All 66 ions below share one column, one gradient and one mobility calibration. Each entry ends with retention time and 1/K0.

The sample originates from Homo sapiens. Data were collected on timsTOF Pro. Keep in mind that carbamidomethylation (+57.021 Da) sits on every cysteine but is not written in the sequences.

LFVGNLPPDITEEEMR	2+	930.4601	76.2	1.135
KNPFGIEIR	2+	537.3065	47.1	0.896
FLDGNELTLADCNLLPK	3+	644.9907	85.4	0.940
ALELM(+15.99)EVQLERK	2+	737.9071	71.6	1.022
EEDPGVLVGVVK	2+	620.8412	57.4	0.932
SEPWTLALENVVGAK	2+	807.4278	87.1	1.039
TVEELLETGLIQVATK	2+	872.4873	92.7	1.098
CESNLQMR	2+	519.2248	21.0	0.837
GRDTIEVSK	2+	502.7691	14.0	0.824
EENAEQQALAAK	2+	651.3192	27.4	0.919
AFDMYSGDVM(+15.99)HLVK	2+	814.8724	57.9	1.106
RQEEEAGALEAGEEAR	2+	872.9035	27.6	1.049
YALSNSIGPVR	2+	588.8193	45.9	0.888
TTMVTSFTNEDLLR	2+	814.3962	68.9	1.062
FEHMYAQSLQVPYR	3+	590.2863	52.8	0.869
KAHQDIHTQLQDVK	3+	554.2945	19.5	0.865
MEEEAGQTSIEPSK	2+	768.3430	29.8	0.995
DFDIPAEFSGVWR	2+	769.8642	92.8	0.992
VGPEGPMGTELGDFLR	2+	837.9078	81.4	1.059
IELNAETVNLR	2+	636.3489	54.2	0.942
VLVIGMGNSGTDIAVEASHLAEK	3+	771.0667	75.7	1.023
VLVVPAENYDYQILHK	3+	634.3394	64.9	0.898
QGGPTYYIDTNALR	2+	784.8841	57.2	1.025
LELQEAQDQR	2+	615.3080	30.3	0.913
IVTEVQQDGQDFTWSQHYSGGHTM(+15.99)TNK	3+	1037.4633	46.3	1.124
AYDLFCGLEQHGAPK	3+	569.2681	58.9	0.843
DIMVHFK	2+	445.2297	41.6	0.806
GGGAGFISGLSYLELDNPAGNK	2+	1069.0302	86.6	1.216
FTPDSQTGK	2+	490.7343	16.2	0.814
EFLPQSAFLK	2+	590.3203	67.0	0.920
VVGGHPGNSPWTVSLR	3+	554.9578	48.0	0.820
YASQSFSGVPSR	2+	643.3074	34.8	0.917
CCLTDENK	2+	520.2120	15.9	0.833
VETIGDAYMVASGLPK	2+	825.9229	69.6	1.159
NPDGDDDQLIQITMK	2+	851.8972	63.0	1.071
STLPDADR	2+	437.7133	21.3	0.792
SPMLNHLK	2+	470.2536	22.5	0.831
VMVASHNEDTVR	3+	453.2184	21.3	0.768
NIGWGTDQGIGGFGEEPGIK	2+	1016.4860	72.4	1.162
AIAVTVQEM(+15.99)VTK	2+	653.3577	41.7	0.968
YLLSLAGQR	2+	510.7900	51.9	0.858
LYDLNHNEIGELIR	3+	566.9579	65.6	0.807
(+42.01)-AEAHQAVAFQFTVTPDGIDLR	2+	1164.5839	89.4	1.256
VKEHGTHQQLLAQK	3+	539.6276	6.7	0.807
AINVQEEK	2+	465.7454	18.9	0.807
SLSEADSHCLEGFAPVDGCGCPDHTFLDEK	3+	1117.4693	65.7	1.101
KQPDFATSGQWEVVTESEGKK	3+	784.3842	48.8	0.988
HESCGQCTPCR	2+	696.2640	0.0	0.919
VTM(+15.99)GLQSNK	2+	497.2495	42.6	0.825
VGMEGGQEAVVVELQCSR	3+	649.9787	59.5	0.936
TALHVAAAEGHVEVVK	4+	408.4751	36.3	0.815
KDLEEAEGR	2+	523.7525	9.1	0.847
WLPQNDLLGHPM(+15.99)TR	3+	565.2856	52.5	0.854
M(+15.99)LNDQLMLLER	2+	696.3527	66.1	0.985
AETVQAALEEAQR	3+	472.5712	46.6	0.785
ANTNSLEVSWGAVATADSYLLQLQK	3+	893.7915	103.2	1.129
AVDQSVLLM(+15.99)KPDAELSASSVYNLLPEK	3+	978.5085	84.4	1.053
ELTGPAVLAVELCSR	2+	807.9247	76.7	1.062
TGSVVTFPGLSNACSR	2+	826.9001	60.0	1.063
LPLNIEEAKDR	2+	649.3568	39.9	0.995
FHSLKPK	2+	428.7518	0.8	0.795
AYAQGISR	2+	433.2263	19.4	0.789
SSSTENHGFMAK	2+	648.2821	15.8	0.925
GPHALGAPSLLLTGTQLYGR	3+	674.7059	71.9	0.891
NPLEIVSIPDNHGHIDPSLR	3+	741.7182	63.9	0.935
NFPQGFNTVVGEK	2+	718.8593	55.9	0.978